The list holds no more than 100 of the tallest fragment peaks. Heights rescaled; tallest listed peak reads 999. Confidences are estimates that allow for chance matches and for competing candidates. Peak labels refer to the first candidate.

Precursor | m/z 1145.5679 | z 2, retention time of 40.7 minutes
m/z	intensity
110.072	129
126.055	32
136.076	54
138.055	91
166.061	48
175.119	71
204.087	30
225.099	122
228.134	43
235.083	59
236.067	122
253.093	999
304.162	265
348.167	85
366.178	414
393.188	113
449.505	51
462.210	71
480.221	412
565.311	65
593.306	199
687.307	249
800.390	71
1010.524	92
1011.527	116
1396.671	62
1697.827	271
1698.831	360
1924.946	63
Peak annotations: 175.119: y1 +R, 304.162: y2 +E, 687.307: y6, 800.390: y7 +I, 1010.524: y9 +PL, 1396.671: y13, 1697.827: y16 +PGF, 1924.946: y18 +NL, 253.093: b2 +DH, 366.178: b3 +I, 480.221: b4 +N, 593.306: b5 +L, 235.083: b2-18, 348.167: b3-18, 462.210: b4-18, 225.099: a2, 565.311: a5, 228.134: internal IN, 110.072: immonium H, 1011.527: y9+i, 1698.831: y16+i
Putative IDs:
  DHINLPGFSGQNPLIGPNDER, probability 99%
Modifications: none
Formula: C99H152N30O33
Backbone bonds with an ion: 10 of 20
Protein match: Purine nucleoside phosphorylase (LOC100072592, A0A9L0SGN6)

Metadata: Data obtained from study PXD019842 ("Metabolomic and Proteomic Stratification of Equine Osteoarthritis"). The biological material was derived from Equus caballus. Sample details: material: synovial fluid; extract: native (no depletion). The protein sample was treated with trypsin for digestion. Acquisition was done on Q Exactive.